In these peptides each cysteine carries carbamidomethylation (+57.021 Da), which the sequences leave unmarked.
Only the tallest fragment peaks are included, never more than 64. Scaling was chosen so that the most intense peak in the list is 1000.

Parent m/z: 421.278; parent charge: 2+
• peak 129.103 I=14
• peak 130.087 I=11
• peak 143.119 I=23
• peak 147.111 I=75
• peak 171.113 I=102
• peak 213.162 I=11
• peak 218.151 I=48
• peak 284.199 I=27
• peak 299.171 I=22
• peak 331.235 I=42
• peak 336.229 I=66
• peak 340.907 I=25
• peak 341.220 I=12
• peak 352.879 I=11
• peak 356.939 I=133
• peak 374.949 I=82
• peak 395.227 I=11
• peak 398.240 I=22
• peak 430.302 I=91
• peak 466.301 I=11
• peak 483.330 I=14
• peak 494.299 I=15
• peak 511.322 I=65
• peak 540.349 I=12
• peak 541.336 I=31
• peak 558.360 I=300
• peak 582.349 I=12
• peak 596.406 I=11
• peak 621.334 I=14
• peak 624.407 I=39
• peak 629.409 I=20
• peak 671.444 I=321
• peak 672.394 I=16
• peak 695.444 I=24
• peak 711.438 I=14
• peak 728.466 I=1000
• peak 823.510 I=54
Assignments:
129.103 → y1-H2O+
130.087 → y1-NH3+
143.119 → a2+
147.111 → y1+
171.113 → b2+
213.162 → int VI
218.151 → y2+
284.199 → b3+
299.171 → int GLQ
331.235 → y3+
336.229 → y6++
341.220 → int LQV
395.227 → b4-NH3+
398.240 → int GLQV
430.302 → y4+
483.330 → a5+
494.299 → b5-NH3+
511.322 → b5+
541.336 → y5-NH3+
558.360 → y5+
624.407 → b6+
671.444 → y6+
695.444 → b7+
711.438 → y7-NH3+
728.466 → y7+
Proposed peptides: {"LGLQVIAK": "99%"}
Elemental formula: C39H72N10O10
Monoisotopic mass: 840.5433 Da
Backbone bonds with an ion: 7 of 7
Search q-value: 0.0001
Neutral mass: 840.541 Da

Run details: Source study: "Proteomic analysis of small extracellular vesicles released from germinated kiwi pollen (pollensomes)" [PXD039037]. Source species: Actinidia chinensis. Experimental condition: material: extracellular vesicles from pollen; treatment: germinated pollen; medium: germination medium (10% sucrose, boric acid, calcium nitrate). Enzyme used for proteolysis: trypsin. Note that the instrument was TripleTOF 6600.